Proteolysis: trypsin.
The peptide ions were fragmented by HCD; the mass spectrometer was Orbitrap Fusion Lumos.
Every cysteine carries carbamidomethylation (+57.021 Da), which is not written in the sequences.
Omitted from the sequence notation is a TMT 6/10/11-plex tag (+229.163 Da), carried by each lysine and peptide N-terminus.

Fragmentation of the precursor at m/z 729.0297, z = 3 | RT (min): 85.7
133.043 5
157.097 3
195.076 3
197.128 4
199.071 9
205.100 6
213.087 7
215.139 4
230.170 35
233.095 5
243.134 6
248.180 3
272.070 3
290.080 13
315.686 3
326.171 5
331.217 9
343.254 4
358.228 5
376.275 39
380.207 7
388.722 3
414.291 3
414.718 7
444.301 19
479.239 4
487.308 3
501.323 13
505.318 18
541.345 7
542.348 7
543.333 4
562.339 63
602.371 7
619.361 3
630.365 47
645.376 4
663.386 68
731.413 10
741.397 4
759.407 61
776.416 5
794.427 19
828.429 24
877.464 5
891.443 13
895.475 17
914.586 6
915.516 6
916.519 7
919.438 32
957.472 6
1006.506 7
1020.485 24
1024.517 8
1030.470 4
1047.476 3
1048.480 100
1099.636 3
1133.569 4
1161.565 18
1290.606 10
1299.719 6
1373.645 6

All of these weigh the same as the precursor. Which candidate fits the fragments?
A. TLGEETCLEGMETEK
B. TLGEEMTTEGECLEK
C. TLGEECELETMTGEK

Candidate C.

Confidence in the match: firm
Fragment matches: 1048.480 = b7 | 663.386 = y4 | 562.339 = y3 | 759.407 = b5 | 630.365 = b4 | 376.275 = y1 | 230.170 = whole tag | 919.438 = b6 | 1020.485 = a7 | 794.427 = y5 | 444.301 = b2 | 1161.565 = b8 | 505.318 = y2 | 895.475 = y6 | 891.443 = a6 | 501.323 = b3 | 290.080 = int EC | 1290.606 = b9 | 731.413 = a5 | 331.217 = b1 | 1024.517 = y7 | 602.371 = a4 | 1006.506 = y7-H2O | 243.134 = int EL | 1373.645 = b10-H2O | 205.100 = int TM-CO | 776.416 = y5-H2O | 233.095 = int TM | 877.464 = y6-H2O | 133.043 = Imm-C(cam) | 1133.569 = a8 | 645.376 = y4-H2O | 215.139 = int EL-CO | 741.397 = b5-H2O | 1030.470 = b7-H2O | 272.070 = int EC-H2O | 487.308 = y2-H2O